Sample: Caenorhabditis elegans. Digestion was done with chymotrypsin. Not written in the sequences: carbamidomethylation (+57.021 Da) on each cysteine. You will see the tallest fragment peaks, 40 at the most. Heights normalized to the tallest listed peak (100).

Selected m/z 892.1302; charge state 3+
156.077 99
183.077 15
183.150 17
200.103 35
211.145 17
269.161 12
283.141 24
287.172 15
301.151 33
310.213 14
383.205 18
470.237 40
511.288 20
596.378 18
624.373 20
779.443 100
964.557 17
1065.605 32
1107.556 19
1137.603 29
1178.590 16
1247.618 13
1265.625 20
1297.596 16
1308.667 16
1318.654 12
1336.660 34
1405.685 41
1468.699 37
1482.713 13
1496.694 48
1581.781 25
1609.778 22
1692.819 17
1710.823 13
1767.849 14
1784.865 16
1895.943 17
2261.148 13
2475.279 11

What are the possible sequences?
AQTIGHLDRDASACITGKPIVSGGIH (almost certain, 99%)

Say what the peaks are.
y1 (156.08); b2-NH3 (183.08); PI-CO internal (183.15); b2 (200.10); PI internal (211.15); y2 (269.16); b3-H2O (283.14); TGK internal (287.17); b3 (301.15); PIV internal (310.21); y4 (383.21); y5 (470.24); PIVSGG internal (511.29); y8 (779.44); y10 (964.56); y11 (1065.61); b10 (1107.56); b11 (1178.59); b12-H2O (1247.62); b12 (1265.63); a13 (1308.67); b13-H2O (1318.65); b13 (1336.66); a14 (1468.70); b14 (1496.69); a15 (1581.78); b15 (1609.78); b16-H2O (1692.82); b16 (1710.82); b17 (1767.85); b18 (1895.94); y22 (2261.15); y24 (2475.28)

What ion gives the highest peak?
m/z 779.443 = y8; the last 8 residues (PIVSGGIH), charge 1+.

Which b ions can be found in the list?
b2, b3, b10, b11, b12, b13, b14, b15, b16, b17 and b18.

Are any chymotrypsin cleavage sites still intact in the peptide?
1; cleavage was missed after L7.

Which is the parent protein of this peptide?
Glutamate dehydrogenase (gdh-1, Q23621), residues 219 to 244.